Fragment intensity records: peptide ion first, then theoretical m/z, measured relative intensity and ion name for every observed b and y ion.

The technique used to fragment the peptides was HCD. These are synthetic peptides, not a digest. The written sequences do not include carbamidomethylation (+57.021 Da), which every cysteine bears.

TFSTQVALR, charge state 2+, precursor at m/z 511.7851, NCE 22
175.119 : 30 y1+
249.123 : 410 b2+
288.203 : 30 y2+
336.155 : 50 b3+
359.240 : 80 y3+
387.727 : 40 y7++
458.309 : 90 y4+
461.261 : 50 y8++
565.262 : 20 b5+
586.367 : 80 y5+
664.330 : 20 b6+
687.415 : 130 y6+
735.367 : 10 b7+
774.447 : 999 y7+
921.515 : 10 y8+

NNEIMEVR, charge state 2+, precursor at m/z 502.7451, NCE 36
175.119 : 340 y1+
229.093 : 280 b2+
274.187 : 619 y2+
358.136 : 190 b3+
403.230 : 240 y3+
534.270 : 999 y4+
647.354 : 649 y5+
776.397 : 350 y6+
890.440 : 40 y7+

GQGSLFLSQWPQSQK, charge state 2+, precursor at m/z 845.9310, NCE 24
147.113 : 100 y1+
186.087 : 110 b2+
243.109 : 50 b3+
275.171 : 50 y2+
330.141 : 40 b4+
362.203 : 150 y3+
443.225 : 90 b5+
490.262 : 40 y4+
587.315 : 999 y5+
590.293 : 80 b6+
624.822 : 20 y10++
681.364 : 20 y11++
703.377 : 120 b7+
753.391 : 30 y13++
773.394 : 470 y6+
790.409 : 50 b8+
817.420 : 20 y14++
901.453 : 210 y7+
918.468 : 80 b9+
988.485 : 629 y8+
1101.569 : 400 y9+
1104.547 : 170 b10+
1248.637 : 390 y10+
1329.659 : 30 b12+
1361.721 : 90 y11+
1416.691 : 20 b13+
1448.753 : 20 y12+
1505.775 : 70 y13+
1544.749 : 20 b14+

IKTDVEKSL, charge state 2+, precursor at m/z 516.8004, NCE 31
132.102 : 90 y1+
219.134 : 310 y2+
242.186 : 460 b2+
343.234 : 80 b3+
347.229 : 320 y3+
451.253 : 210 b8++
458.261 : 140 b4+
460.258 : 669 y8++
476.271 : 180 y4+
557.329 : 50 b5+
575.340 : 150 y5+
686.372 : 100 b6+
690.367 : 200 y6+
791.415 : 999 y7+
814.467 : 90 b7+
901.499 : 40 b8+
919.509 : 240 y8+

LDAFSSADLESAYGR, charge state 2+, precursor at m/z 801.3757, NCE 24
175.119 : 40 y1+
229.118 : 539 b2+
232.140 : 280 y2+
300.155 : 999 b3+
395.204 : 250 y3+
447.224 : 210 b4+
466.241 : 160 y4+
534.256 : 120 b5+
553.273 : 460 y5+
578.267 : 40 y11++
621.288 : 70 b6+
651.802 : 120 y12++
682.315 : 430 y6+
687.320 : 110 y13++
692.325 : 90 b7+
744.834 : 10 y14++
795.400 : 320 y7+
807.352 : 110 b8+
910.427 : 599 y8+
920.436 : 40 b9+
981.464 : 450 y9+
1049.479 : 30 b10+
1068.496 : 639 y10+
1136.511 : 10 b11+
1155.528 : 989 y11+
1207.548 : 20 b12+
1302.596 : 210 y12+
1370.611 : 20 b13+
1373.633 : 80 y13+
1488.660 : 30 y14+

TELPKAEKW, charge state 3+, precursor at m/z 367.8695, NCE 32
205.097 : 370 y1+
231.098 : 380 b2+
331.187 : 110 y5++
333.192 : 470 y2+
379.713 : 999 y6++
436.255 : 80 y7++
462.235 : 150 y3+
533.272 : 420 y4+
661.367 : 490 y5+
758.420 : 609 y6+

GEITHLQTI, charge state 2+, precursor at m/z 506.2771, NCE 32
132.102 : 719 y1+
187.071 : 859 b2+
233.150 : 999 y2+
300.155 : 100 b3+
361.208 : 90 y3+
390.206 : 20 b7++
401.203 : 80 b4+
440.730 : 20 b8++
474.292 : 40 y4+
538.262 : 390 b5+
611.351 : 140 y5+
651.346 : 629 b6+
712.399 : 220 y6+
779.405 : 569 b7+
825.483 : 250 y7+
880.452 : 210 b8+

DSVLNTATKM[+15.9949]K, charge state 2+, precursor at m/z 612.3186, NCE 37
147.113 : 125 y1+
203.066 : 924 b2+
294.148 : 549 y2+
302.135 : 999 b3+
348.191 : 50 y6++
405.213 : 150 y7++
415.219 : 125 b4+
422.243 : 300 y3+
461.755 : 225 y8++
511.289 : 75 y9++
523.291 : 400 y4+
554.805 : 50 y10++
594.328 : 350 y5+
695.376 : 475 y6+
809.419 : 699 y7+
922.503 : 425 y8+
1021.571 : 50 y9+

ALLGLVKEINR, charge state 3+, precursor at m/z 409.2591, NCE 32
175.119 : 130 y1+
185.128 : 350 b2+
289.162 : 80 y2+
330.195 : 260 y5++
379.730 : 240 y6++
402.246 : 270 y3+
436.272 : 130 y7++
464.782 : 759 y8++
521.324 : 639 y9++
531.289 : 739 y4+
577.866 : 50 y10++
659.383 : 999 y5+
758.452 : 430 y6+
871.536 : 50 y7+
928.557 : 130 y8+

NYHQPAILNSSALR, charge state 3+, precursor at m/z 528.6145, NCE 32
175.119 : 130 y1+
272.119 : 20 b4++
288.203 : 40 y2+
320.646 : 60 b5++
356.164 : 160 b6++
359.240 : 120 y3+
412.706 : 30 b7++
415.172 : 120 b3+
446.272 : 240 y4+
533.304 : 460 y5+
543.231 : 529 b4+
613.302 : 10 b11++
640.284 : 30 b5+
647.347 : 999 y6+
711.321 : 480 b6+
760.431 : 420 y7+
824.405 : 390 b7+
873.515 : 110 y8+
937.489 : 40 b8+

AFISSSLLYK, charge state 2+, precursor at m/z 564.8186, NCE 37
147.113 : 170 y1+
219.113 : 849 b2+
310.176 : 549 y2+
332.197 : 40 b3+
423.260 : 340 y3+
536.344 : 90 y4+
623.376 : 110 y5+
710.408 : 280 y6+
797.440 : 999 y7+
910.524 : 480 y8+

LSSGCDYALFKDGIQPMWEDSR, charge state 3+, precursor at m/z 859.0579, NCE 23
201.123 : 130 b2+
262.151 : 174 y2+
460.700 : 304 y7++
506.221 : 43 y4+
524.729 : 87 y8++
692.300 : 130 y5+
707.819 : 43 b13++
731.343 : 174 y12++
764.361 : 43 b14++
804.877 : 217 y13++
828.390 : 304 b15++
854.335 : 87 b8+
861.419 : 261 y14++
896.938 : 348 y15++
920.393 : 999 y7+
967.419 : 87 b9+
978.470 : 217 y16++
1035.983 : 261 y17++
1048.452 : 217 y8+
1114.487 : 87 b10+
1115.998 : 174 y18++
1144.509 : 261 y19++
1157.511 : 87 b20++
1188.025 : 608 y20++
1218.557 : 87 y10+
1231.541 : 261 y21++
1333.584 : 43 y11+
1527.715 : 43 b14+
1655.773 : 43 b15+

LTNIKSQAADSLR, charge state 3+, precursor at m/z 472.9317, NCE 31
175.119 : 140 y1+
215.139 : 200 b2+
288.203 : 30 y2+
329.182 : 110 b3+
375.235 : 320 y3+
442.266 : 20 b4+
488.265 : 509 y9++
490.262 : 310 y4+
544.807 : 150 y10++
561.299 : 320 y5+
601.828 : 360 y11++
632.336 : 280 y6+
652.352 : 539 y12++
760.395 : 220 y7+
847.427 : 999 y8+
856.489 : 10 b8+
975.522 : 400 y9+
1088.606 : 30 y10+

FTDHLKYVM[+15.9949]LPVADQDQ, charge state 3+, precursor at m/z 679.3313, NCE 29
147.076 : 999 y1+
262.103 : 389 y2+
501.209 : 33 b4+
576.281 : 55 b9++
614.293 : 111 b5+
632.823 : 266 b10++
681.350 : 244 b11++
730.884 : 322 b12++
766.403 : 266 b13++
823.916 : 233 b14++
905.452 : 78 b7+
945.459 : 155 b16++
1004.520 : 67 b8+
1151.555 : 89 b9+
1264.639 : 233 b10+